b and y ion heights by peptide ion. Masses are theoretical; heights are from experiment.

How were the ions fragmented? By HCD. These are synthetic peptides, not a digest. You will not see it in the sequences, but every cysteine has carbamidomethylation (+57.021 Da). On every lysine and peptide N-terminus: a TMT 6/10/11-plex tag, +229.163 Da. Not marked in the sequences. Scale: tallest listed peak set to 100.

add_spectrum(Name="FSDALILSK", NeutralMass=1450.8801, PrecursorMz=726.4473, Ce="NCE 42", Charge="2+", mz_array=[376.276, 377.239, 463.308, 464.271, 576.392, 579.298, 650.335, 689.476, 763.419, 802.560, 873.597, 876.503, 988.624, 989.587, 1075.656], intensity_array=[36, 24, 42, 8, 40, 100, 61, 17, 65, 7, 11, 28, 4, 8, 4], ion=["y1", "b1", "y2", "b2", "y3", "b3", "b4", "y4", "b5", "y5", "y6", "b6", "y7", "b7", "y8"])

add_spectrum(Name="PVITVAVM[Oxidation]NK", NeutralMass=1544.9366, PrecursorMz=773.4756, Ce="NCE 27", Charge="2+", mz_array=[376.276, 426.291, 490.319, 539.375, 637.354, 640.423, 736.422, 739.492, 807.460, 810.529, 909.597, 1007.576], intensity_array=[40, 100, 40, 100, 20, 60, 20, 60, 40, 40, 20, 40], ion=["y1", "b2", "y2", "b3", "y3", "b4", "y4", "b5", "y5", "b6", "b7", "y7"])

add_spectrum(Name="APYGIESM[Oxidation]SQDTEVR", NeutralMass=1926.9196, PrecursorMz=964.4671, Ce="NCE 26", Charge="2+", mz_array=[175.119, 274.187, 301.207, 398.260, 403.230, 504.278, 561.323, 618.345, 619.305, 731.429, 747.363, 814.367, 834.395, 860.472, 947.504, 1068.463, 1197.505, 1367.611, 1424.656, 1627.727], intensity_array=[15, 24, 100, 2, 4, 48, 9, 5, 3, 8, 2, 48, 4, 13, 2, 10, 5, 3, 7, 11], ion=["y1", "y2", "b1", "b2", "y3", "y4", "b3", "b4", "y5", "b5", "y6", "y14^2", "y7", "b6", "b7", "y9", "y10", "y12", "b11", "y14"])

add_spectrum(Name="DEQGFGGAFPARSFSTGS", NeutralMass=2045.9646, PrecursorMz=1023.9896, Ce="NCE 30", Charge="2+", mz_array=[345.197, 474.240, 602.298, 659.320, 731.867, 806.388, 892.434, 909.442, 971.468, 991.468, 1138.537, 1241.591], intensity_array=[100, 67, 67, 33, 33, 33, 33, 67, 33, 67, 100, 33], ion=["b1", "b2", "b3", "b4", "b12^2", "b5", "b15^2", "y9", "b17^2", "b8", "b9", "y13"])

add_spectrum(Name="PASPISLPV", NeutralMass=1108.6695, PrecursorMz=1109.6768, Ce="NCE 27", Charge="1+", mz_array=[215.139, 398.260, 485.292, 625.392, 695.429, 782.461, 895.545, 992.598], intensity_array=[1, 7, 22, 4, 17, 29, 100, 2], ion=["y2", "b2", "b3", "y6", "b5", "b6", "b7", "b8"])

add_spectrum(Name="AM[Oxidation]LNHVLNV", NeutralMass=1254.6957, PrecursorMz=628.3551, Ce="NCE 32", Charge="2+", mz_array=[232.129, 345.213, 406.718, 448.243, 456.252, 512.794, 561.327, 569.816, 675.370, 812.429, 911.497], intensity_array=[5, 3, 100, 3, 47, 18, 3, 11, 11, 10, 3], ion=["y2", "y3", "b5^2", "b2", "b6^2", "b7^2", "b3", "b8^2", "b4", "b5", "b6"])

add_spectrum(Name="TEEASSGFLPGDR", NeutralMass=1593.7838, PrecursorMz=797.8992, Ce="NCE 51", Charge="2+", mz_array=[175.119, 290.146, 331.218, 347.167, 444.220, 460.260, 557.304, 589.303, 660.340, 747.372, 761.394, 834.404, 891.426, 1006.495], intensity_array=[100, 6, 30, 4, 29, 45, 3, 66, 25, 19, 2, 13, 14, 2], ion=["y1", "y2", "b1", "y3", "y4", "b2", "y5", "b3", "b4", "b5", "y7", "b6", "b7", "y10"])

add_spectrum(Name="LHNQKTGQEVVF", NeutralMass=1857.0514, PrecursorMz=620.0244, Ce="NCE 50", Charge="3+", mz_array=[166.086, 240.660, 265.155, 297.682, 343.254, 361.711, 480.313, 540.340, 590.864, 594.356, 619.375, 683.404, 722.415, 747.925], intensity_array=[28, 29, 10, 45, 100, 19, 70, 14, 6, 32, 13, 13, 13, 3], ion=["y1", "b2^2", "y2", "b3^2", "b1", "b4^2", "b2", "b5^2", "b6^2", "b3", "b7^2", "b8^2", "b4", "b9^2"])

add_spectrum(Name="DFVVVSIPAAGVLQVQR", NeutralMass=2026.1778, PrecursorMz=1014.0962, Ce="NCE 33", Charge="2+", mz_array=[175.119, 303.178, 345.197, 402.246, 492.266, 519.806, 530.305, 591.334, 643.389, 690.402, 742.457, 789.471, 799.478, 870.516, 876.503, 941.553, 989.587, 1038.605, 1151.690, 1157.677, 1228.714, 1238.722, 1337.790, 1384.804, 1436.858, 1535.927, 1682.995], intensity_array=[13, 5, 44, 4, 50, 1, 4, 89, 6, 80, 1, 53, 6, 4, 39, 3, 20, 100, 11, 1, 1, 34, 23, 1, 18, 6, 3], ion=["y1", "y2", "b1", "y3", "b2", "y10^2", "y4", "b3", "y5", "b4", "y6", "b5", "y7", "y8", "b6", "y9", "b7", "y10", "y11", "b9", "b10", "y12", "y13", "b12", "y14", "y15", "y16"])

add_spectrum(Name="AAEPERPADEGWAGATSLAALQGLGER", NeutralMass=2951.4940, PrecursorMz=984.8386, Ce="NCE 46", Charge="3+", mz_array=[175.119, 181.095, 266.148, 301.207, 304.162, 361.183, 372.244, 442.245, 474.267, 501.287, 531.289, 583.804, 598.340, 648.325, 659.347, 676.836, 727.382, 769.875, 772.431, 805.394, 833.905, 843.468, 869.423, 883.484, 914.505, 919.947, 963.463, 1027.589, 1114.621, 1166.600, 1343.728, 1414.765], intensity_array=[74, 9, 4, 55, 4, 9, 47, 8, 3, 100, 14, 34, 5, 9, 10, 19, 21, 16, 8, 12, 31, 12, 16, 3, 17, 5, 9, 9, 8, 9, 10, 4], ion=["y1", "y3^2", "y5^2", "b1", "y2", "y3", "b2", "b6^2", "y4", "b3", "y5", "b9^2", "b4", "b10^2", "y6", "b11^2", "b5", "b12^2", "y7", "b13^2", "b14^2", "y8", "b15^2", "b6", "y9", "b16^2", "b17^2", "y10", "y11", "b9", "y14", "y15"])

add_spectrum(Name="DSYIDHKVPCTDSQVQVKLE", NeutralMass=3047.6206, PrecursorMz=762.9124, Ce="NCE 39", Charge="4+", mz_array=[148.060, 261.145, 345.197, 432.229, 439.912, 472.934, 480.735, 558.629, 595.292, 618.402, 630.654, 659.364, 659.664, 702.351, 708.377, 708.898, 717.471, 757.424, 823.404, 837.440, 845.529, 944.598, 960.462, 988.993, 1053.022, 1317.720], intensity_array=[7, 5, 31, 14, 32, 17, 16, 5, 29, 49, 14, 100, 9, 6, 18, 67, 30, 2, 69, 3, 24, 11, 9, 4, 4, 3], ion=["y1", "y2", "b1", "b2", "b7^3", "b8^3", "b6^2", "b10^3", "b3", "y3", "b12^3", "b7^2", "b13^3", "b14^3", "b4", "b8^2", "y4", "b9^2", "b5", "b10^2", "y5", "y6", "b6", "b13^2", "b14^2", "b7"])